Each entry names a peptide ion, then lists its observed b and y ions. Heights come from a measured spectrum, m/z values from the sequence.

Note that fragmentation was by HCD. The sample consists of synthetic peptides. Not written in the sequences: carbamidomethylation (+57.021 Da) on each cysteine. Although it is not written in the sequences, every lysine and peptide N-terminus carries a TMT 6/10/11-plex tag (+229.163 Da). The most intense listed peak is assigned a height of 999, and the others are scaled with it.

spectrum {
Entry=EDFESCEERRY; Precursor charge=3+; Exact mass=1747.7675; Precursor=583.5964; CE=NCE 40
# mz,rel_int,annotation
182.0812,100,y1
247.6453,300,y3^2
312.1666,210,y4^2
338.1823,100,y2
359.2128,120,b1
376.6879,20,y5^2
456.7032,10,y6^2
474.2397,999,b2
494.2834,60,y3
500.2193,240,y7^2
564.7405,20,y8^2
621.3082,460,b3
623.3260,30,y4
638.2748,250,y9^2
695.7883,60,y10^2
750.3508,300,b4
752.3686,20,y5
837.3828,70,b5
997.4135,20,b6
1126.4561,20,b7
1255.4987,20,b8
}

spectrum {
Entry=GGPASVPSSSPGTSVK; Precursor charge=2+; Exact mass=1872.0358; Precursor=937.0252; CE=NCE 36
# mz,rel_int,annotation
287.1917,60,b1
344.2131,120,b2
376.2757,320,y1
441.2659,20,b3
475.3441,80,y2
512.3030,170,b4
562.3762,120,y3
588.3271,40,y10^2
599.3350,709,b5
663.4238,50,y4
698.4034,699,b6
720.4453,20,y5
817.4981,440,y6
882.4882,40,b8
904.5301,130,y7
969.5203,70,b9
991.5621,70,y8
1056.5522,150,b10
1078.5941,70,y9
1175.6470,999,y10
1274.7153,80,y11
1311.6742,30,b13
1361.7474,50,y12
1398.7063,30,b14
1497.7747,40,b15
1529.8373,30,y14
1586.8588,30,y15
}

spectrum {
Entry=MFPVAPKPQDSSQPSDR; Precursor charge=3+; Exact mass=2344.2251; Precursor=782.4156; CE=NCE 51
# mz,rel_int,annotation
175.1190,619,y1
290.1459,50,y2
361.2107,999,b1
377.1779,20,y3
474.2307,180,y4
508.2791,639,b2
602.2892,20,y5
605.3318,100,b3
689.3213,30,y6
704.4003,100,b4
775.4374,40,b5
776.3533,170,y7
891.3802,20,y8
1116.4916,40,y10
}

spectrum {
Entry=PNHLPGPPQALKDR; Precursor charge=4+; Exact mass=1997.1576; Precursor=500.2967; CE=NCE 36
# mz,rel_int,annotation
175.1190,180,y1
289.6660,370,b3^2
346.2081,40,b4^2
352.8836,30,y7^3
385.2345,130,y8^3
416.2661,20,y5^2
423.2452,20,b6^2
436.5926,70,y10^3
441.2659,529,b2
480.2954,30,y6^2
520.2980,20,b8^2
528.8218,230,y7^2
577.3481,350,y8^2
578.3248,759,b3
605.8589,410,y9^2
647.4038,20,y3
654.3853,999,y10^2
691.4089,90,b4
710.9273,10,y11^2
760.4879,10,y4
831.5250,20,y5
959.5836,20,y6
1056.6364,100,y7
1210.7106,20,y9
}

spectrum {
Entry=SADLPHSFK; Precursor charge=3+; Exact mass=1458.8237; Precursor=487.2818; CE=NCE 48
# mz,rel_int,annotation
317.2022,60,b1
376.2757,110,y1
388.2393,80,b2
503.2663,999,b3
523.3442,80,y2
610.3762,120,y3
616.3503,180,b4
747.4351,10,y4
}